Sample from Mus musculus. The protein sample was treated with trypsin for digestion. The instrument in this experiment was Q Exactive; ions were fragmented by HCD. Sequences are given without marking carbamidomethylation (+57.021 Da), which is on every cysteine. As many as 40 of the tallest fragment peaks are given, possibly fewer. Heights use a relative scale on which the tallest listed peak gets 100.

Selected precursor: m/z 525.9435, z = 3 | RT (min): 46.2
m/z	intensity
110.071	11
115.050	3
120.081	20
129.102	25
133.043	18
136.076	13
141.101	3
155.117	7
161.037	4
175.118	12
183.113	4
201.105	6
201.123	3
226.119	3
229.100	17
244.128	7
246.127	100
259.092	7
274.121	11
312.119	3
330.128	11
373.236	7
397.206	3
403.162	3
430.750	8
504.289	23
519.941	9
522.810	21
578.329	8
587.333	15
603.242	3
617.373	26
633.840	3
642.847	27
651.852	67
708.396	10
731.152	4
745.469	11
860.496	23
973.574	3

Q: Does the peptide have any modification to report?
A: Yes: a diglycine remnant of ubiquitin on K11.

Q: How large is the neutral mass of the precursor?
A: 1574.809 Da, found by subtracting 1.00728 from the m/z and multiplying the difference by 3.

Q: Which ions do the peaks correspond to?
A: 133.043 is a1 | 175.118 is y1 | 183.113 is int(LS-H2O) | 201.123 is int(LS) | 244.128 is int(DK) | 246.127 is a2 | 259.092 is int(EE) | 274.121 is b2 | 312.119 is int(EEA-H2O) | 330.128 is int(EEA) | 373.236 is y5 2+ | 403.162 is b3 | 430.750 is y6 2+ | 504.289 is y3 | 519.941 is p-H2O 3+ | 522.810 is y8 2+ | 578.329 is y9-H2O 2+ | 587.333 is y9 2+ | 603.242 is b5 | 617.373 is y4 | 642.847 is y10-H2O 2+ | 651.852 is y10 2+ | 708.396 is y11 2+ | 745.469 is y5 | 860.496 is y6 | 973.574 is y7

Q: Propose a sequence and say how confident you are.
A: CIEEAIDKLSK[GG]R, probability 99%

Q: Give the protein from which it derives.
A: Glutamine synthetase (Glul, P15105), residues 269 to 280; the same sequence is also encoded elsewhere (other genes: 1).

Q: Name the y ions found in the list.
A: y1, y3, y4, y5, y6, y7, y8, y9, y10 and y11.